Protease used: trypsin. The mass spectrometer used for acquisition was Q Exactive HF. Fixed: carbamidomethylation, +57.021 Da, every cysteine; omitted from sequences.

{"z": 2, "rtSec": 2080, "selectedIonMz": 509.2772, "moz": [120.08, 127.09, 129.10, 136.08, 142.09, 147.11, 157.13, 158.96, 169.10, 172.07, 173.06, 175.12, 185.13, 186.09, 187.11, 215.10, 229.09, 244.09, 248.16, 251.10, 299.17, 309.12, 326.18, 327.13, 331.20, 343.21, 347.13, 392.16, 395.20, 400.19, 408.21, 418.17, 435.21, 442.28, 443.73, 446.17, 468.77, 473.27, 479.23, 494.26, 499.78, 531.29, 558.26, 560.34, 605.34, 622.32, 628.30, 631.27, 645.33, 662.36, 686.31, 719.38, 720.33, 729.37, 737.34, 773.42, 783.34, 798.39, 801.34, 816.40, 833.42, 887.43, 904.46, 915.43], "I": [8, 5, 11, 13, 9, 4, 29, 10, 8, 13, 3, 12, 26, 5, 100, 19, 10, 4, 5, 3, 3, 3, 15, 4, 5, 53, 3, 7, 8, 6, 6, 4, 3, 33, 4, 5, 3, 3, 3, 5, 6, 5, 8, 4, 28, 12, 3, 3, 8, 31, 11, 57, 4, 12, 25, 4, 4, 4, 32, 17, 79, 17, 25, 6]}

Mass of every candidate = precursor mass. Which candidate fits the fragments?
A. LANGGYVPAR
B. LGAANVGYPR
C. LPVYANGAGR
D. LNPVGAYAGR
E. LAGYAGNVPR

A, LANGGYVPAR. Matched b and y ions per candidate: 10 for A, 2 for B, 3 for C, 2 for D and 4 for E.

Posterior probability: 0.99
Explained peaks:
175.12  y1
343.21  y3
442.28  y4
605.34  y5
662.36  y6
719.38  y7
833.42  y8
904.46  y9
185.13  b2
299.17  b3
326.18  y3-NH3
645.33  y6-NH3
816.40  y8-NH3
887.43  y9-NH3
157.13  a2
169.10  int. PA
172.07  int. NG
186.09  int. AN
229.09  int. NGG
392.16  int. NGGY
136.08  Y immonium